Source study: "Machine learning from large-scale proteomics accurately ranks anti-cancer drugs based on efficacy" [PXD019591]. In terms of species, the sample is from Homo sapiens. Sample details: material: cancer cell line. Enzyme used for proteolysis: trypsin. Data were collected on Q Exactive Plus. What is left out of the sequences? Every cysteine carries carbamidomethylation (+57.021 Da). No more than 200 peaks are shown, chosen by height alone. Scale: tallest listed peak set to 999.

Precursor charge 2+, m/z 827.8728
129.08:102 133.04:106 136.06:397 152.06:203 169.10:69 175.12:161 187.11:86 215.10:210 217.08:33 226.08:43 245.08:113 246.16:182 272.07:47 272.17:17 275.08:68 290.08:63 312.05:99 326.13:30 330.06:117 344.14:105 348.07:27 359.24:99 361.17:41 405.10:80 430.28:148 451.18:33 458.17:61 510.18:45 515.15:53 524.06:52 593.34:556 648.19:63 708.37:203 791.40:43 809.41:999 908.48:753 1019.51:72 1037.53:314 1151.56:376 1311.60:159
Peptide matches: {"VDECNEVTDYAIAR": 0.99}
Modified residues: only the fixed ones | Monoisotopic mass: 1653.7305 Da | Precursor error: +0.4 ppm | Measured neutral mass: 1653.731 Da | Peptide ends: one end was not made by the enzyme
Peak labels: 133.04 [Imm-C(cam)]; 175.12 [y1]; 187.11 [a2]; 215.10 [b2]; 217.08 [internal-TD]; 245.08 [internal-DE]; 246.16 [y2]; 272.07 [internal-EC-H2O]; 275.08 [internal-CN]; 290.08 [internal-EC]; 326.13 [b3-H2O]; 344.14 [b3]; 359.24 [y3]; 430.28 [y4]; 451.18 [internal-TDYA]; 593.34 [y5]; 708.37 [y6]; 791.40 [y7-H2O]; 809.41 [y7]; 908.48 [y8]; 1019.51 [y9-H2O]; 1037.53 [y9]; 1151.56 [y10]; 1311.60 [y11]